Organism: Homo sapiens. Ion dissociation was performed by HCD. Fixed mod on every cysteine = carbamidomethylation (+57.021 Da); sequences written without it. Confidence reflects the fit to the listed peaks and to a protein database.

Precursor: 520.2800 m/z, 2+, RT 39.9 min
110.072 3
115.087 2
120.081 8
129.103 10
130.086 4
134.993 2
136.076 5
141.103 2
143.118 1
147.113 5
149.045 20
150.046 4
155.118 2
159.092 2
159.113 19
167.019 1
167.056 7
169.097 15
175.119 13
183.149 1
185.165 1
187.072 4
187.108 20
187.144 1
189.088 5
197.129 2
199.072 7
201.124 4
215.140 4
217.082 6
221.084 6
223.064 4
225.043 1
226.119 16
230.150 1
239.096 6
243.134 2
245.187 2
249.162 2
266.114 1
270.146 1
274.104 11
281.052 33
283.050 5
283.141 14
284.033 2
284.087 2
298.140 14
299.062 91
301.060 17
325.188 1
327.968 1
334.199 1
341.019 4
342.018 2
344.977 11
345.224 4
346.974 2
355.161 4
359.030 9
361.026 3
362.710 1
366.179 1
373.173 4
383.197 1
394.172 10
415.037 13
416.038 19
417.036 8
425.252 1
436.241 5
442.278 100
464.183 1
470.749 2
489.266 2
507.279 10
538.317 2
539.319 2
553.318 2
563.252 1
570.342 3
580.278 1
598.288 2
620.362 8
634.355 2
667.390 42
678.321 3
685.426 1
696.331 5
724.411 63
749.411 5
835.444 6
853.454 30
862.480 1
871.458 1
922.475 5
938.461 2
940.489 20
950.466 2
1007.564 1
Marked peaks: y1 +R (175.119) | y3 +GL (345.224) | y4 +P (442.278) | y5 +Q (570.342) | y6 +P (667.390) | y6^2+ (334.199) | y7 +G (724.411) | y7^2+ (362.710) | y8 +E (853.454) | y9 +S (940.489) | y9^2+ (470.749) | b2 +VS (187.108) | b4 +EG (373.173) | b6 +PQ (598.288) | y4-NH3 (425.252) | y5-NH3 (553.318) | y8-H2O (835.444) | y9-H2O (922.475) | b2-H2O (169.097) | b3-H2O (298.140) | b4-H2O (355.161) | b6-H2O (580.278) | a2 (159.113) | int EG (187.072) | int SE-CO (189.088) | int SE-H2O (199.072) | int SE (217.082) | int PQ (226.119) | int SEG (274.104) | int GPQ (283.141)
Rank 1: VSEGPQPGLR (very high)
Molecular formula: C44H74N14O15 | Calculated mass: 1038.5458 Da | Mass error: -0.3 ppm | Intensity explained: 52% | Backbone bonds with an ion: 8 of 9 | Source protein: Mitotic interactor and substrate of PLK1 (MISP, Q8IVT2) | Position in protein: 381-390 | Precursor neutral mass: 1038.545 Da | Order not fixed by the main ion series: G8-L9